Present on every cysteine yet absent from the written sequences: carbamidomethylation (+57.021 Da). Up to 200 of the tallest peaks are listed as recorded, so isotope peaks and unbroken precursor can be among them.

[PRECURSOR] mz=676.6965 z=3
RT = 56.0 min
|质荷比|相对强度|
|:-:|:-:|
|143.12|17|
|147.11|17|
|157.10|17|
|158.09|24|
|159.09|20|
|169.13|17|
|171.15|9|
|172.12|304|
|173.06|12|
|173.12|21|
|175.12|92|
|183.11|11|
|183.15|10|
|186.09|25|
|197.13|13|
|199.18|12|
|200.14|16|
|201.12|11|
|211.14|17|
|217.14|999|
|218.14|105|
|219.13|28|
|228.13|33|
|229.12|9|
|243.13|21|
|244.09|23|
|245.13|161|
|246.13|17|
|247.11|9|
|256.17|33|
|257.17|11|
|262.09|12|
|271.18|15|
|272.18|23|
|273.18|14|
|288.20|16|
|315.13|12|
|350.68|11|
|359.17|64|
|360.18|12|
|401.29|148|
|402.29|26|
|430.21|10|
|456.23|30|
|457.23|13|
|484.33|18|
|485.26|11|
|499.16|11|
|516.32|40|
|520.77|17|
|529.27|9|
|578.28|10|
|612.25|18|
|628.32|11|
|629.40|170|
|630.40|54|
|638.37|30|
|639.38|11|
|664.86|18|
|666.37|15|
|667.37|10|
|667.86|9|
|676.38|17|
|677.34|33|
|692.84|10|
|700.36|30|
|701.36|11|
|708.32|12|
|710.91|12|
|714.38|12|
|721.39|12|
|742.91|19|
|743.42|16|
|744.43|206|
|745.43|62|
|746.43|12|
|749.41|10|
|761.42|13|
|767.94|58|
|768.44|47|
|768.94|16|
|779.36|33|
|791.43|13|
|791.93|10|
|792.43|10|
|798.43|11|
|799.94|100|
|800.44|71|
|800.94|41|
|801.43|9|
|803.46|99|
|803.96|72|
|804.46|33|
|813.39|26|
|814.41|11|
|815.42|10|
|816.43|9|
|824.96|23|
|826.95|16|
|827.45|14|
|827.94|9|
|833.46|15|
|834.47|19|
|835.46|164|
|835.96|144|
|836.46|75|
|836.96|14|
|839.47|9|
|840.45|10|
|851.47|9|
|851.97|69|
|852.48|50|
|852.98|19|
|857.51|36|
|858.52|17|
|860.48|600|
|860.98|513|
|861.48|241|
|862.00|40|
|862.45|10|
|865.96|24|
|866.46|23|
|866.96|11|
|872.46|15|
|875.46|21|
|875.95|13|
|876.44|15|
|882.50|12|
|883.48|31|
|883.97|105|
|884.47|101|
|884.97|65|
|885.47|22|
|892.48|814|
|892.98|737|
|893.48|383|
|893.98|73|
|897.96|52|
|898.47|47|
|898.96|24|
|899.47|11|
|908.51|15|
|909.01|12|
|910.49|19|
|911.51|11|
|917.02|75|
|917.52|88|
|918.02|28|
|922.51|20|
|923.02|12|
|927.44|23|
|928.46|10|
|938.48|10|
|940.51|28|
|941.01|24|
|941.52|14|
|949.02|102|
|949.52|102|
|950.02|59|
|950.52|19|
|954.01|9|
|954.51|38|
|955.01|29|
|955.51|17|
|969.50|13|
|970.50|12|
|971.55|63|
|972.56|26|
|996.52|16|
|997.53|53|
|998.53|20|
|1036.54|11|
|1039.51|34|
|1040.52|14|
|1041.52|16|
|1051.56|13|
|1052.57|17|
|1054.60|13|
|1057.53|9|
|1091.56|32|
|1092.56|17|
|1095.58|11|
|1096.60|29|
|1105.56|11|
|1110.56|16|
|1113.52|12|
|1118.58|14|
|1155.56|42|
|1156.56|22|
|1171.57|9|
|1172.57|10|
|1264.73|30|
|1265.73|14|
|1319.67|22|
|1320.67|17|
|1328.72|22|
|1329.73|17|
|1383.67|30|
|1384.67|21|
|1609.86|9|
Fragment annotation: 175.12 [y_1 +R]; 288.20 [y_2 +L]; 401.29 [y_3 +L]; 516.32 [y_4 +D]; 629.40 [y_5 +L]; 744.43 [y_6 +D]; 857.51 [y_7 +L]; 971.55 [y_8 +N]; 1118.58 [y_9 +M(+15.99)]; 1328.72 [y_11 +PI]; 664.86 [y_11 2+]; 742.91 [y_12 2+ +R]; 799.94 [y_13 2+ +N]; 835.46 [y_14 2+ +A]; 892.48 [y_15 2+ +N]; 949.02 [y_16 2+ +I]; 245.13 [b_2 +MI]; 359.17 [b_3 +N]; 430.21 [b_4 +A]; 700.36 [b_6 +NR]; 350.68 [b_6 2+]; 910.49 [b_8 +PI]; 1057.53 [b_9 +M(+15.99)]; 529.27 [b_9 2+]; 1171.57 [b_10 +N]; 814.41 [b_14 2+]; 158.09 [y_1-NH3]; 271.18 [y_2-NH3]; 1054.60 [y_9-CH4SO]; 1264.73 [y_11-CH4SO]; 710.91 [y_12-CH4SO 2+]; 767.94 [y_13-CH4SO 2+]; 791.43 [y_13-NH3 2+]; 803.46 [y_14-CH4SO 2+]; 826.95 [y_14-NH3 2+]; 860.48 [y_15-CH4SO 2+]; 883.48 [y_15-H2O 2+]; 883.97 [y_15-NH3 2+]; 917.02 [y_16-CH4SO 2+]; 940.51 [y_16-NH3 2+]; 1039.51 [b_9-H2O]; 217.14 [a_2]; 882.50 [a_8]; 183.15 [int. PI-CO]; 186.09 [int. NA]; 200.14 [int. IN-CO]; 201.12 [int. LD-CO]; 211.14 [int. PI]; 228.13 [int. IN]; 229.12 [int. LD]; 262.09 [int. M(+15.99)N]; 456.23 [int. NANR]; 457.23 [int. LDLD]; 218.14 [a_2 13C]; 246.13 [b_2 13C]; 360.18 [b_3 13C]; 402.29 [y_3 13C]; 630.40 [y_5 13C]; 701.36 [b_6 13C]; 743.42 [y_12 2+ 13C]; 745.43 [y_6 13C]; 746.43 [y_6 13C2]; 768.44 [y_13-CH4SO 2+ 13C]; 768.94 [y_13-CH4SO 2+ 13C2]; 791.93 [y_13-NH3 2+ 13C]; 792.43 [y_13-NH3 2+ 13C2]; 800.44 [y_13 2+ 13C]; 800.94 [y_13 2+ 13C2]; 801.43 [y_13 2+ 13C3]; 803.96 [y_14-CH4SO 2+ 13C]; 804.46 [y_14-CH4SO 2+ 13C2]; 827.45 [y_14-NH3 2+ 13C]; 827.94 [y_14-NH3 2+ 13C2]; 835.96 [y_14 2+ 13C]; 836.46 [y_14 2+ 13C2]; 836.96 [y_14 2+ 13C3]; 858.52 [y_7 13C]; 860.98 [y_15-CH4SO 2+ 13C]; 861.48 [y_15-CH4SO 2+ 13C2]; 862.00 [y_15-CH4SO 2+ 13C3]; 884.47 [y_15-NH3 2+ 13C]; 884.97 [y_15-NH3 2+ 13C2]; 885.47 [y_15-NH3 2+ 13C3]; 892.98 [y_15 2+ 13C]; 893.48 [y_15 2+ 13C2]; 893.98 [y_15 2+ 13C3]; 911.51 [b_8 13C]; 917.52 [y_16-CH4SO 2+ 13C]; 918.02 [y_16-CH4SO 2+ 13C2]; 941.01 [y_16-NH3 2+ 13C]; 941.52 [y_16-NH3 2+ 13C2]; 949.52 [y_16 2+ 13C]; 950.02 [y_16 2+ 13C2]; 950.52 [y_16 2+ 13C3]; 972.56 [y_8 13C]; 1040.52 [b_9-H2O 13C]; 1041.52 [b_9-H2O 13C2]; 1172.57 [b_10 13C]; 1265.73 [y_11-CH4SO 13C]; 1329.73 [y_11 13C]
Peptide call: MINANRPIM(+15.99)NLDLDLLR
Match probability: 99%
Close rivals: none
Formula: C86H150N26O26S2; Calculated mass: 2027.0656 Da; Mass error: +1.0 ppm; Backbone bonds with an ion: 15 of 16; Protein: Transcriptional regulator LrhA (lrhA, A0A6L9JNX2); Protein positions: 1-17; Protein's organism: Photorhabdus laumondii; Precursor neutral mass: 2027.068 Da; Order not fixed by the main ion series: P7-I8

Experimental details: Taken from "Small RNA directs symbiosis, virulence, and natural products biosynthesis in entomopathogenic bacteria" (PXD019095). Sample origin: Photorhabdus laumondii. Proteolysis: trypsin. Instrument = Q Exactive.